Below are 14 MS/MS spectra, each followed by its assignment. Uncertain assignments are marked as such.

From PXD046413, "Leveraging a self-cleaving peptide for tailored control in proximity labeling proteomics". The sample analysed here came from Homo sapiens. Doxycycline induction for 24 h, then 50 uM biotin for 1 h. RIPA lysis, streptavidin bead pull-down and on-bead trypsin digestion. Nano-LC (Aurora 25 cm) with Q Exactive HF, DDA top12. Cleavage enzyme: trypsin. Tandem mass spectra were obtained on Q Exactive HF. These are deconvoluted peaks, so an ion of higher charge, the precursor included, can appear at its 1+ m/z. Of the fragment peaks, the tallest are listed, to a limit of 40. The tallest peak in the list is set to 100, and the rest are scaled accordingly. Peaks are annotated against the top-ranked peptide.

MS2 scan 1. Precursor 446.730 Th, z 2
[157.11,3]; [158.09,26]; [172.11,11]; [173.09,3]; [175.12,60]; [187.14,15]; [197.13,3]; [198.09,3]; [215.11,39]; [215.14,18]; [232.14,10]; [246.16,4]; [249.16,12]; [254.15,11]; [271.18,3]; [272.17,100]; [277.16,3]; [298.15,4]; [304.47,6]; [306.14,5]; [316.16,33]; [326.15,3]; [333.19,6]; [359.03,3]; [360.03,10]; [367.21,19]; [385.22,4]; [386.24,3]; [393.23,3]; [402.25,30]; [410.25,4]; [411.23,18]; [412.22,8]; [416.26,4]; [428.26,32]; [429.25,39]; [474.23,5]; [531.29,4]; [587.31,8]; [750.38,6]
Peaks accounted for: 175.12 y1 +R, 272.17 y2 +P, 474.23 y4 +SD, 587.31 y5 +L, 750.38 y6 +Y, 306.14 b3 +AAY, 157.11 y1-18, 158.09 y1-17
Best match: AAYLSDPR (moderate, 75%); or something else (very weak, 25%)

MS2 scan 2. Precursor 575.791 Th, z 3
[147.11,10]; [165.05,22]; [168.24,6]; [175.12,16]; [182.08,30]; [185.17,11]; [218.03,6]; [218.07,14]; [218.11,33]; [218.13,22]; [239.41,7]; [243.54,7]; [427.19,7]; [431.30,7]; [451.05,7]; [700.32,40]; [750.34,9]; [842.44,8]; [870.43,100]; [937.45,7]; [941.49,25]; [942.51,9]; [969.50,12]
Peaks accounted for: no ion series assigned
Best match: no confident match

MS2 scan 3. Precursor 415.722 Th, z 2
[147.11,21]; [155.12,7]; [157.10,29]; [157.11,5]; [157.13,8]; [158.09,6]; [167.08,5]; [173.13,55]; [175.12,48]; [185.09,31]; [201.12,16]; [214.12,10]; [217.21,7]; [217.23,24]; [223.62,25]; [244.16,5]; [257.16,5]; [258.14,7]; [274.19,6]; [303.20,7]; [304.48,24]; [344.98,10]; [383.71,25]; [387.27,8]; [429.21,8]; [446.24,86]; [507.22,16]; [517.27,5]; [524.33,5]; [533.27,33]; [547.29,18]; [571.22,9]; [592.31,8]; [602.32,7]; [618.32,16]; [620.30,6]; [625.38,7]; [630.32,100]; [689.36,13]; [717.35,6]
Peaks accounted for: 175.12 y1 +R, 446.24 y4 +PSS, 223.62 y4^2, 533.27 y5 +S, 630.32 y6 +P, 717.35 y7 +S, 201.12 b2 +LS, 157.11 y1-18, 158.09 y1-17, 429.21 y4-17, 173.13 a2, 157.10 internal SP-28, 167.08 internal SP-18, 185.09 internal SP
Best match: LSPSPSSR (strong, 90%)

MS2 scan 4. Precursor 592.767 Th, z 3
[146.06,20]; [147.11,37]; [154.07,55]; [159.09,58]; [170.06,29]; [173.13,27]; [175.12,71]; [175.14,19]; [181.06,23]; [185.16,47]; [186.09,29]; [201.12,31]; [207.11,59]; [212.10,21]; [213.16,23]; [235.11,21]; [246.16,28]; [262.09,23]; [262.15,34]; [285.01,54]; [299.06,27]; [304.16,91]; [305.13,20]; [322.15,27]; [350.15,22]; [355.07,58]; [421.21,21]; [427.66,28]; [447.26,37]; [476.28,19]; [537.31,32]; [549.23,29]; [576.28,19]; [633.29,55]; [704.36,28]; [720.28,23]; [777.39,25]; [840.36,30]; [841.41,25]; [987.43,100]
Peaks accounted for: no ion series assigned
Best match: no confident match

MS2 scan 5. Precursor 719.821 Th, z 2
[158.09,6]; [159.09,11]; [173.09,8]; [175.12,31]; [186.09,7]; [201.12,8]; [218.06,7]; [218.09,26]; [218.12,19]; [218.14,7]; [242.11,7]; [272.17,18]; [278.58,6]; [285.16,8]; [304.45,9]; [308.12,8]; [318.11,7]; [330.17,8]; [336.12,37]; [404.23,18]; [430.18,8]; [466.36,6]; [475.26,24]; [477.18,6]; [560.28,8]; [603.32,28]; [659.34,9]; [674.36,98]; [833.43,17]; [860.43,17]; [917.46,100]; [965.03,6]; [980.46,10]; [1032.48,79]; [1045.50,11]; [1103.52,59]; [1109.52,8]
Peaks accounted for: no ion series assigned
Best match: no confident match

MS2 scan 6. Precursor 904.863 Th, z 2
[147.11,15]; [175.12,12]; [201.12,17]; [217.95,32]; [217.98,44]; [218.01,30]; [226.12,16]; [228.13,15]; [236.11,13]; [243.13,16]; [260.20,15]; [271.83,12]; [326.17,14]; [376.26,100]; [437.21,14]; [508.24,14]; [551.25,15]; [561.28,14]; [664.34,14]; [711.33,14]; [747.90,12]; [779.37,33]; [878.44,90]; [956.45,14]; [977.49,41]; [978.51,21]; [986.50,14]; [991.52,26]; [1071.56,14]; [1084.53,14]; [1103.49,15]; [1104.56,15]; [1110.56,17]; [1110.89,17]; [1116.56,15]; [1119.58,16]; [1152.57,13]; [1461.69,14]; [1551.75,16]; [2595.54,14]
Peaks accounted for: no ion series assigned
Best match: no reliable match

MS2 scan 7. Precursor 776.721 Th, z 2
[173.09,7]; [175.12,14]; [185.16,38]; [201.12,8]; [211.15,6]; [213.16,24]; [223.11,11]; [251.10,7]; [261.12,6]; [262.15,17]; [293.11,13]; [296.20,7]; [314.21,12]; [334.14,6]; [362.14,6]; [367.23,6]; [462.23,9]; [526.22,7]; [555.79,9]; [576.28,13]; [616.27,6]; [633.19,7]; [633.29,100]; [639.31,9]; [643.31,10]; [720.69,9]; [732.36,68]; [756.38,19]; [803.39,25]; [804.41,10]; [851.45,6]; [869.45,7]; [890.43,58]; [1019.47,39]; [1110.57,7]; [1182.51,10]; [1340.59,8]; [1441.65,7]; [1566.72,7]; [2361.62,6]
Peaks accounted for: no ion series assigned
Best match: not identified

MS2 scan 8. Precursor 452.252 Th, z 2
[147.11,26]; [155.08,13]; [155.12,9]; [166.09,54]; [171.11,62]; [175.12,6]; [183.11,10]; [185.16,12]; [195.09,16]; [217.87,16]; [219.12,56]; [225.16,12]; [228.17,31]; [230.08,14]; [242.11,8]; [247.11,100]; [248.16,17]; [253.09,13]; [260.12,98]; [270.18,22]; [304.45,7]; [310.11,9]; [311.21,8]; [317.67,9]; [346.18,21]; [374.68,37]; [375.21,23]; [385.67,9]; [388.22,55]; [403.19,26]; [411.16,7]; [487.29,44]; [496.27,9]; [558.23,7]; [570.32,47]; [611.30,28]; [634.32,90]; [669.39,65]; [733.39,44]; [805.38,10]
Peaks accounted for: no ion series assigned
Best match: unidentified

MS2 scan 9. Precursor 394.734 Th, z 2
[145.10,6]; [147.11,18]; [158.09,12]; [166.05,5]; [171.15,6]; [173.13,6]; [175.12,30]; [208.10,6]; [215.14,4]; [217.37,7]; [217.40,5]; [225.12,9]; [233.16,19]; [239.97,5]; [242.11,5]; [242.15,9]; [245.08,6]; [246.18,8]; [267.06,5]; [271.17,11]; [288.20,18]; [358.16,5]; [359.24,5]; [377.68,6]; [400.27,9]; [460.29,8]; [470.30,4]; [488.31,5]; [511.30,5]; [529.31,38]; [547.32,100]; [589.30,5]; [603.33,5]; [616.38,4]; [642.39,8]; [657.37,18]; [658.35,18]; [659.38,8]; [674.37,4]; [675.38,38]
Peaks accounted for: 175.12 y1 +R, 288.20 y2 +L, 359.24 y3 +A, 460.29 y4 +T, 547.32 y5 +S, 675.38 y6 +Q, 242.15 b2 +IQ, 158.09 y1-17, 271.17 y2-17, 529.31 y5-18, 657.37 y6-18, 658.35 y6-17, 225.12 b2-17
Best match: IQSTALR (very strong, 98%)

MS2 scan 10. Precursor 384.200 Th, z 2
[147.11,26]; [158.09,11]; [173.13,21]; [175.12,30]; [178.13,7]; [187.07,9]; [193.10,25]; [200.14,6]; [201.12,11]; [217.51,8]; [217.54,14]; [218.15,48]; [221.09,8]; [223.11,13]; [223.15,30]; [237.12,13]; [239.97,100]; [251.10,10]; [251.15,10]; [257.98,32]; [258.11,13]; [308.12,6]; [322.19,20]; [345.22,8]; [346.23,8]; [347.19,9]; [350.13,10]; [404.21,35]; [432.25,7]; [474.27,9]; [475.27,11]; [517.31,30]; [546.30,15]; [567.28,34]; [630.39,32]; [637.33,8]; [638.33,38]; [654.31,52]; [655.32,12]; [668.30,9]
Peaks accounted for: 147.11 y1 +K, 218.15 y2 +A, 404.21 y4 +GE, 567.28 y5 +Y, 654.31 y6 +S, 201.12 b2 +LS, 200.14 y2-18, 173.13 a2, 258.11 internal GEA, 308.12 internal SYG, 350.13 internal YGE
Best match: LSYGEAK (very strong, 98%)

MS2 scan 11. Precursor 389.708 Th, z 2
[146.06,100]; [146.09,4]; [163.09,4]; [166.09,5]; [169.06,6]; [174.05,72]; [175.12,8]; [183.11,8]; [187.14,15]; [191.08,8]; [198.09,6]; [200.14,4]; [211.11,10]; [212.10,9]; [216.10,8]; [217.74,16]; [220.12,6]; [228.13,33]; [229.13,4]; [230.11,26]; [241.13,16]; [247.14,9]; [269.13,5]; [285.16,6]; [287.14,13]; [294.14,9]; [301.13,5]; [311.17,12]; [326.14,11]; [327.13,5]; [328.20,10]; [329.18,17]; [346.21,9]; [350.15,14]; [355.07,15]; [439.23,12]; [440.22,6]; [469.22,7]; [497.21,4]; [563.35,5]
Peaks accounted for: no ion series assigned
Best match: not identified

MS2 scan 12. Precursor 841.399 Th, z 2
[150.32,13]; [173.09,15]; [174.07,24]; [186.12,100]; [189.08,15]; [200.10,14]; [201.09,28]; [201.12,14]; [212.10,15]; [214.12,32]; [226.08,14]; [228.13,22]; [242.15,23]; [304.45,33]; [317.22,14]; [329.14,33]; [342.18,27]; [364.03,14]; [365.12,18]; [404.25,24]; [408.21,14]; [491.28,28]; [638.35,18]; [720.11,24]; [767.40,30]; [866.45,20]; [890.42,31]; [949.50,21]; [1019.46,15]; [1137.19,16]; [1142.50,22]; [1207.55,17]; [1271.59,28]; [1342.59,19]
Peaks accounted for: no ion series assigned
Best match: unknown

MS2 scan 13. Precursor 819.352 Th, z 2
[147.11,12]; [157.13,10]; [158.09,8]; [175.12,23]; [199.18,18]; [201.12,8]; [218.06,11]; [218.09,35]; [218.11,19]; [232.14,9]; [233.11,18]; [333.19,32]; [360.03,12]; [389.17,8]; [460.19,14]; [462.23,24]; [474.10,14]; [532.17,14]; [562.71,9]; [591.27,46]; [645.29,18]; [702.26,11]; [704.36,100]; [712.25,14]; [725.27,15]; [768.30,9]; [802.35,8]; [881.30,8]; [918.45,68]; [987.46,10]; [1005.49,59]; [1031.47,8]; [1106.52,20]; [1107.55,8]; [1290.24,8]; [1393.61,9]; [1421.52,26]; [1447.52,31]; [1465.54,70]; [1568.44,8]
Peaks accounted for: no ion series assigned
Best match: unidentified

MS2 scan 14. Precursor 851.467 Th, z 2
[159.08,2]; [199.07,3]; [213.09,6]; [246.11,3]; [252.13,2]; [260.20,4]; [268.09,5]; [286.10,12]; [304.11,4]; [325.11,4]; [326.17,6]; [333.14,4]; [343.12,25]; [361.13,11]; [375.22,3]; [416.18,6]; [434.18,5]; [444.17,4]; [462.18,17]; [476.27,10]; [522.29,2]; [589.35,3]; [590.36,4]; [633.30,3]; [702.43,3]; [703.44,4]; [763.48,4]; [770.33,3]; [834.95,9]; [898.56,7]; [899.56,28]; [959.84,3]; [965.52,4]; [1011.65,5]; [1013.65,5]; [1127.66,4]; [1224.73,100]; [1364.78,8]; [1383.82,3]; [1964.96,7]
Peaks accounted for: no ion series assigned
Best match: none found